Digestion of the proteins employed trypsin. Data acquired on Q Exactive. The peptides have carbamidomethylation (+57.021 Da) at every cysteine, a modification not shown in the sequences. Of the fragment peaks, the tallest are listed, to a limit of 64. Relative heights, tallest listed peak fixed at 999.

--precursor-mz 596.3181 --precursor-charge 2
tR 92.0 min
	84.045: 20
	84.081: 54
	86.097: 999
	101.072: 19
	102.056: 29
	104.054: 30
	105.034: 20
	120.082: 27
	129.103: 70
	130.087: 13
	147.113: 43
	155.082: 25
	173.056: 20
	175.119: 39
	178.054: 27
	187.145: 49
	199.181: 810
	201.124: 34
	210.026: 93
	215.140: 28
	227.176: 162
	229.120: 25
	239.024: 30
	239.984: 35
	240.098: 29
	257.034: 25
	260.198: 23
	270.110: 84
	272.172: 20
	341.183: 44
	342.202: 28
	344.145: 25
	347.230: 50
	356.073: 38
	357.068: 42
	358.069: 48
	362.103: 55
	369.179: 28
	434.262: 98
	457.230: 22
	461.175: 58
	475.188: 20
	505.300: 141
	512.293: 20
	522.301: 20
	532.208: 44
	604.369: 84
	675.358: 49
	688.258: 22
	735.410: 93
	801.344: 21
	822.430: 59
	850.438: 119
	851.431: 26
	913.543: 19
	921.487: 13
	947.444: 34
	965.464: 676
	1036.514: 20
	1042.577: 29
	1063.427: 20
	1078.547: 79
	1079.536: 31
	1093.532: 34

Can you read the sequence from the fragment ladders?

For precursor m/z 596.3181 and charge 2+: neutral mass 1190.622 Da.

Start at 19.018 (water plus a proton) and follow the y series from the C-terminus:
y1 147.113: +128.095 = K
y2 260.198: +113.085 = L/I
y3 347.230: +87.032 = S
y4 434.262: +87.032 = S
y5 505.300: +71.038 = A
y6 604.369: +99.069 = V
y7 735.410: +131.041 = M
y8 850.438: +115.028 = D
y9 965.464: +115.026 = D
y10 1078.547: +113.083 = L/I
Step from the last y ion to MH+: 113.08 = L/I

Stepping through the b ions from the N-terminus, beginning from a proton (1.007):
b2 227.176: +226.169 = perhaps L/I + L/I
b3 342.202: +115.026 = D
b4 457.230: +115.028 = D

The sequence assigned to this spectrum is LIDDMVASSLK, and its computed mass is 1190.622 Da. Caveat: nothing in these steps tells L from I.

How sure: very strong, 99%
Fragment assignments: 147.11 = y1 +K, 260.20 = y2 +L, 347.23 = y3 +S, 434.26 = y4 +S, 505.30 = y5 +A, 604.37 = y6 +V, 735.41 = y7 +M, 850.44 = y8 +D, 965.46 = y9 +D, 1078.55 = y10 +I, 227.18 = b2 +LI, 342.20 = b3 +D, 457.23 = b4 +D, 129.10 = y1-H2O, 130.09 = y1-NH3, 947.44 = y9-H2O, 199.18 = a2, 201.12 = int. SL, 229.12 = int. ID, 344.15 = int. IDD, 362.10 = int. DDM, 461.18 = int. DDMV, 475.19 = int. IDDM, 84.08 = immonium K-NH3, 86.10 = immonium L/I, 104.05 = immonium M